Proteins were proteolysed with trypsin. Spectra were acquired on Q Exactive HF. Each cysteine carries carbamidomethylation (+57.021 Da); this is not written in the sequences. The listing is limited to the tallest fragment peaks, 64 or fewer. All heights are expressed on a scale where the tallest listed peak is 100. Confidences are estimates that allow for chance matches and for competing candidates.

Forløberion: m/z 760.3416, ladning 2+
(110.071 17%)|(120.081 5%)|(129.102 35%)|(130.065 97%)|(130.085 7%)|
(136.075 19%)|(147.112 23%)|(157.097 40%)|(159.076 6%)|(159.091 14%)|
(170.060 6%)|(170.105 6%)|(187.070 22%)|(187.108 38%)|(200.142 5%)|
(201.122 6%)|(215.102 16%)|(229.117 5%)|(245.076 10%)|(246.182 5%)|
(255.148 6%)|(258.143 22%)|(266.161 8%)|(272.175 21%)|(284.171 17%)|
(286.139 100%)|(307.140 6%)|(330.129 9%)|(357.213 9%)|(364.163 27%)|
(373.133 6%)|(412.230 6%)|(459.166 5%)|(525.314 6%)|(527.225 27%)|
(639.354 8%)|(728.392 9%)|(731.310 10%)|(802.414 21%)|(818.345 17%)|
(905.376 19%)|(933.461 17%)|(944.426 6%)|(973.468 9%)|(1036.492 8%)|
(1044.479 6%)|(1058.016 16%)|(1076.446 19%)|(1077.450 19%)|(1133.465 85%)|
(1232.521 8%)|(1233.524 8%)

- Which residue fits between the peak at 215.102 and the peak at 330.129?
  A residue mass of 115.027, that of aspartate (D), matches the observed gap of 115.027.

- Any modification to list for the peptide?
  No.

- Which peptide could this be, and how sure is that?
  DVDEQMYNIQHK (confidence 0.90)

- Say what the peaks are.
  110.07 -> imm(H) | 129.10 -> y1-H2O | 130.09 -> y1-NH3 | 136.08 -> imm(Y) | 147.11 -> y1 | 187.11 -> a2 | 215.10 -> b2 | 266.16 -> y2-H2O | 284.17 -> y2 | 330.13 -> b3 | 373.13 -> internal-DEQ | 412.23 -> y3 | 459.17 -> b4 | 525.31 -> y4 | 639.35 -> y5 | 802.41 -> y6 | 933.46 -> y7 | 1044.48 -> y8-NH3

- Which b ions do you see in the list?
  b2, b3 and b4.